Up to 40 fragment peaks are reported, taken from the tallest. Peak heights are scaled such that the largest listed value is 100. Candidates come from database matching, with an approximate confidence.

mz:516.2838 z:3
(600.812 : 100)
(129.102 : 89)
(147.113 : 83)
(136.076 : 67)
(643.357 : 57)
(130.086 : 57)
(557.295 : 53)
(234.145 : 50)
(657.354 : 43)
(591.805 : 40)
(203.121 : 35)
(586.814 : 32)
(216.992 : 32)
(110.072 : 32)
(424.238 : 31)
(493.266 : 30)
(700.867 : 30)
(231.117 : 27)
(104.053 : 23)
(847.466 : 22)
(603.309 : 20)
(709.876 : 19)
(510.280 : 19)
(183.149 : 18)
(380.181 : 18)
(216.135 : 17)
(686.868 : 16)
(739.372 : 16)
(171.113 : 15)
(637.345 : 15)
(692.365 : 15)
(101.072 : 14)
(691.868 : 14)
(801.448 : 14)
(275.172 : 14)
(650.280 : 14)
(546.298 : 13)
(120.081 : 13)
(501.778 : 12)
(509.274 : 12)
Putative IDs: {"MRRGEELLQSLSK": "99%"}
PTMs: none | Precursor mass error: -0.1 ppm | Share of listed intensity explained: 56% | Cleavages seen: 6 of 12 | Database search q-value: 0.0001 | Source protein: Stalled ribosome sensor GCN1 (Gcn1, E9PVA8) | Position in protein: 2622-2634 | Residues the ladder does not order: M1-E6
Fragment matches: 147.113 is y1 | 234.145 is y2 | 380.181 is b6(2+) | 493.266 is b8(2+) | 557.295 is b9(2+) | 600.812 is b10(2+) | 657.354 is b11(2+) | 700.867 is b12(2+) | 129.102 is y1-18 | 130.086 is y1-17 | 216.135 is y2-18 | 591.805 is b10-18(2+) | 691.868 is b12-18(2+) | 510.280 is prec-18(3+) | 101.072 is imm. Q | 104.053 is imm. M | 692.365 is b12-18(2+)+i

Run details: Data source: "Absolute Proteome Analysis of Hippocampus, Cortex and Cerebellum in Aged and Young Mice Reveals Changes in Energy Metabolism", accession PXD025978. Source species: Mus musculus. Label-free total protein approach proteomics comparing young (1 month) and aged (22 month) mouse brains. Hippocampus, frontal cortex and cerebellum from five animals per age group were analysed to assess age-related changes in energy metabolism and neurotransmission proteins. Digest: trypsin. Spectra were recorded on Q Exactive HF using HCD fragmentation.